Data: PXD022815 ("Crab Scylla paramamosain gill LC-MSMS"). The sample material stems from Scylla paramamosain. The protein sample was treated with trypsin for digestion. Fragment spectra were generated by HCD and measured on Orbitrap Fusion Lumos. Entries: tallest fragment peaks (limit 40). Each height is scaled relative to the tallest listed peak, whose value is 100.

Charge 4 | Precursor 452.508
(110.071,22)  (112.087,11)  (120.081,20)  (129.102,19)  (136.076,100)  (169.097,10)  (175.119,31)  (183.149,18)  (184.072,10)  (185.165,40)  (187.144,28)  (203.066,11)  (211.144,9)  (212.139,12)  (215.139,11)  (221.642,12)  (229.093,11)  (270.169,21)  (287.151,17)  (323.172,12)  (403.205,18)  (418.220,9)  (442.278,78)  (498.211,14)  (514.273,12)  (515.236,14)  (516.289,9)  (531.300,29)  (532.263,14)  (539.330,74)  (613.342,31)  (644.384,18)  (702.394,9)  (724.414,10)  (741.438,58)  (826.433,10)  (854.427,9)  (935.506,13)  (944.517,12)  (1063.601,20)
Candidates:
1. IVNNFRPPQPLNNRK	strong, 90%
Theoretical neutral mass: 1806.0013 Da
Intensity explained: 31%
Backbone bonds with an ion: 4 of 14
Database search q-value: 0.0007
Protein match: Carbonic anhydrase (O3P69_014274, A0AAW0TB33)
Protein positions: 260-274
Stretches of unproven order: I1-R6, P7-Q9, N12-K15
Fragment assignments: 112.087 [immonium R-NH3] | 120.081 [immonium F] | 129.102 [y1-H2O] | 185.165 [a2] | 323.172 [internal-PPQ] | 418.220 [internal-NFR] | 514.273 [y4-NH3] | 531.300 [y4] | 532.263 [internal-NNFR] | 644.384 [y5] | 724.414 [y6-NH3] | 741.438 [y6] | 1063.601 [y9]